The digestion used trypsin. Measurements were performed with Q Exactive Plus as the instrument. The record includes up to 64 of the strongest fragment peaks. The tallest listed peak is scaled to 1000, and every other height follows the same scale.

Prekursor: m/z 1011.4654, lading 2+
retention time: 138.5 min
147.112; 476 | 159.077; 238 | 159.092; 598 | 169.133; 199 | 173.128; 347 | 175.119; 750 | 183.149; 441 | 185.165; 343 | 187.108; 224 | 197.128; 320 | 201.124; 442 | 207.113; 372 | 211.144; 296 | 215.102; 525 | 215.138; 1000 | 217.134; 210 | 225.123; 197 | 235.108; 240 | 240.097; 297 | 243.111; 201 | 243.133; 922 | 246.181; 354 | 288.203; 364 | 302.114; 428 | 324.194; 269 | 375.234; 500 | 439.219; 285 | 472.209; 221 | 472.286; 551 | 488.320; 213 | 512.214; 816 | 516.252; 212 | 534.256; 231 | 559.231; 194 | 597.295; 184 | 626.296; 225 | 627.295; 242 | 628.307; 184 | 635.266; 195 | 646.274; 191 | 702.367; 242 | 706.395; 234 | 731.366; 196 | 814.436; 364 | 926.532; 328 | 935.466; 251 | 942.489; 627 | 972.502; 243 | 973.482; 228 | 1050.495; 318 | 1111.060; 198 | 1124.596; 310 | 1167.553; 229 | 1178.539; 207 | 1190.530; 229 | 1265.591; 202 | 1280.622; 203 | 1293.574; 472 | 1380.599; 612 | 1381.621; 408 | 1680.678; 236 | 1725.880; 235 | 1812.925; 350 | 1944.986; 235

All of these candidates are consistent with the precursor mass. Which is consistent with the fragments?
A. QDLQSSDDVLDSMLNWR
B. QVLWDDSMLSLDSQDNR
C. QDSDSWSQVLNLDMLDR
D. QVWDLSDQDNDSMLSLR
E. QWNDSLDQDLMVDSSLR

D fits best.

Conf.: secure
Peak labels: 159.092: imm. W; 175.119: y1; 288.203: y2; 375.234: y3; 488.320: y4; 512.214: b4-17; 706.395: y6; 935.466: y8; 1050.495: y9; 1178.539: y10; 1293.574: y11; 1380.599: y12